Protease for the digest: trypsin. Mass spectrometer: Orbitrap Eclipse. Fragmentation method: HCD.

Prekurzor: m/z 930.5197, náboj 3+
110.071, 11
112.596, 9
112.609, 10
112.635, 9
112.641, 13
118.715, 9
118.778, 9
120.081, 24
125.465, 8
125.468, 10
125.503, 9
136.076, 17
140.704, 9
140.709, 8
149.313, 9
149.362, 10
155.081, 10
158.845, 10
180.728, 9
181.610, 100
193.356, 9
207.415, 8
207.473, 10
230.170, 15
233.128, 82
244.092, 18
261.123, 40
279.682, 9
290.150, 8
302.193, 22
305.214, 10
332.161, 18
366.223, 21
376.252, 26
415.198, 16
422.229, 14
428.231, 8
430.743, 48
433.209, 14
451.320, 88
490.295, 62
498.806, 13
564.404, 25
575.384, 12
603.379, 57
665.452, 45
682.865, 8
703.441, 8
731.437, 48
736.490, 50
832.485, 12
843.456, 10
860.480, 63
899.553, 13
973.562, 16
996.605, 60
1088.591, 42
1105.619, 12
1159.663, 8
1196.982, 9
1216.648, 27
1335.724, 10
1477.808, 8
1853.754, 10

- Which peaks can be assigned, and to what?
  y1 451.320
y2 564.404
y3 665.452
y4 736.490
y5 899.553
y6 996.605
y6²⁺ 498.806
y7 1159.663
b1 376.252
b2 490.295
b3 603.379
b4 731.437
b5 860.480
b6 973.562
b7 1088.591
b8 1216.648
b5-NH3 843.456
a3 575.384
a4 703.441
a5 832.485
internal-GP 155.081
internal-PY-CO 233.128
internal-DQ 244.092
internal-PY 261.123
internal-PYA 332.161
internal-GPYP 415.198
internal-PYAT 433.209
imm F 120.081
imm Y 136.076
tag ion 305.214

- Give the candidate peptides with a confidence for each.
  (tmtpro)-ANLQELDQFLGPYPYATLK(tmtpro)
Estimated probability: 99%